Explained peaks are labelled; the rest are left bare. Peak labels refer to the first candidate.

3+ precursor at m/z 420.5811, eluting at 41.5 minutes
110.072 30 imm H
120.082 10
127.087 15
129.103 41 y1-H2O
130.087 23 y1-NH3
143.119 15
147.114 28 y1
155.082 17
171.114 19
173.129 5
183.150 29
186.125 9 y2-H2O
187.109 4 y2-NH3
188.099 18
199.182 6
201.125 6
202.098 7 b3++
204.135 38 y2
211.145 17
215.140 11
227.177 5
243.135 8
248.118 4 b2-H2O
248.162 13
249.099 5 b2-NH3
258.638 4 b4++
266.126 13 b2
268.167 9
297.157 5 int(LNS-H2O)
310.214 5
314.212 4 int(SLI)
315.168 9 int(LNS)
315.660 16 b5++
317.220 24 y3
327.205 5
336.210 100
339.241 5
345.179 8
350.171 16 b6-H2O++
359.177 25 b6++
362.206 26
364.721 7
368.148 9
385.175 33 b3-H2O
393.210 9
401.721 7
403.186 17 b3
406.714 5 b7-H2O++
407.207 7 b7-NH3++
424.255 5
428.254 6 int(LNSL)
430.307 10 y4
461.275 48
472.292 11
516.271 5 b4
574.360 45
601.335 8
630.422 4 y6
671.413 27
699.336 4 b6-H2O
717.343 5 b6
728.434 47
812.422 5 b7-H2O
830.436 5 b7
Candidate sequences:
1. HQHLNSLILGK (99%)
Modified residues: none; Elemental formula: C56H94N18O15; Theoretical neutral mass: 1258.7146 Da; Mass error: +5.4 ppm; Intensity explained: 42%; Backbone bonds with an ion: 9 of 10; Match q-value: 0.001; Protein: Phosphatidyl synthase (CAALFM_C105160CA, A0A1D8PDH0); Organism: Candida albicans; Neutral mass: 1258.721 Da; Order not shown by the fragments: H1-Q2

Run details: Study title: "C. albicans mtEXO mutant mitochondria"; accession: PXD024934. The biological source of the sample is Candida albicans. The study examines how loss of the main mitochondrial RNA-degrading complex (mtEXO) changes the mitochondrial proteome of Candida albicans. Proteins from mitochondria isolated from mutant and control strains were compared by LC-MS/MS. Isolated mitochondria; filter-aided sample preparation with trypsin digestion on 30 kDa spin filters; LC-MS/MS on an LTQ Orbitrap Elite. Recorded for this sample: material: isolated mitochondria; extract: FASP trypsin digest. Proteins were cut into peptides with trypsin. Setup: LTQ Orbitrap Elite, HCD.